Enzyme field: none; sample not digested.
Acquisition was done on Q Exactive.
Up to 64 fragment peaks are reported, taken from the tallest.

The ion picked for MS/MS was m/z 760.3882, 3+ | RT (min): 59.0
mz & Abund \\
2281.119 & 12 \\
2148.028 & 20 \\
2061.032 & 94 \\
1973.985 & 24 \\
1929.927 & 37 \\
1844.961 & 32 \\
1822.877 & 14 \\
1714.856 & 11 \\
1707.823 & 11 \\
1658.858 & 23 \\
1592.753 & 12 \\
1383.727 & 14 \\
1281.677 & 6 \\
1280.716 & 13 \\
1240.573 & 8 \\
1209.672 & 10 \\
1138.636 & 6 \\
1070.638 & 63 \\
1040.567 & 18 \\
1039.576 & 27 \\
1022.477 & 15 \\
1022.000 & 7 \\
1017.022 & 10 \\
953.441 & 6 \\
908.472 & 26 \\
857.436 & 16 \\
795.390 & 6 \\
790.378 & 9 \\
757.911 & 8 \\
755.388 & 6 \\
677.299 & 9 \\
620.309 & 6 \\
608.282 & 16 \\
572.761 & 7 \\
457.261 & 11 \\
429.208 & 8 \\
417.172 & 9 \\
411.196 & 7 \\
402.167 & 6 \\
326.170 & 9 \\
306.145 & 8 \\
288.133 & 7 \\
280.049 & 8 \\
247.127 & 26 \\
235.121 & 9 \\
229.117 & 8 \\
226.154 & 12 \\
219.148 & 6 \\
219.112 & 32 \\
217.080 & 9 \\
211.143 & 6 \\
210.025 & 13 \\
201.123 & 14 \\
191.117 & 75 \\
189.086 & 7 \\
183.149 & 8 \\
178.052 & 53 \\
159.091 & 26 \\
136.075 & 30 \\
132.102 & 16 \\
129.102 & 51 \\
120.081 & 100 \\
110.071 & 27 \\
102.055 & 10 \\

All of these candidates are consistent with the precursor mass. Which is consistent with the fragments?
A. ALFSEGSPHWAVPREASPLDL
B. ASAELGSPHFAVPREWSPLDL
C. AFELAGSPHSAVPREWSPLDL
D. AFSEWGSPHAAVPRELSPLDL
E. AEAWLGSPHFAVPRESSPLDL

AFSEWGSPHAAVPRELSPLDL, choice D. b and y ion matches: 6 for A, 6 for B, 8 for C, 18 for D and 6 for E.

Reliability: secure
Fragment assignments: [(102.055, "imm E"), (110.071, "imm H"), (120.081, "imm F"), (132.102, "y1"), (159.091, "imm W"), (183.149, "internal PL-CO"), (189.086, "internal SE-CO"), (191.117, "a2"), (201.123, "internal LS"), (211.143, "internal PL"), (217.080, "internal SE"), (219.112, "b2"), (229.117, "y2-H2O"), (247.127, "y2"), (288.133, "b3-H2O"), (306.145, "b3"), (326.170, "internal PLD"), (417.172, "b4-H2O"), (457.261, "y4"), (757.911, "y14++"), (1017.022, "b19++"), (1022.000, "y19-H2O++"), (1039.576, "y9"), (1138.636, "y10"), (1209.672, "y11"), (1240.573, "b12"), (1280.716, "y12"), (1658.858, "y16"), (1822.877, "b17"), (1844.961, "y17"), (1973.985, "y18"), (2061.032, "y19"), (2148.028, "b20")]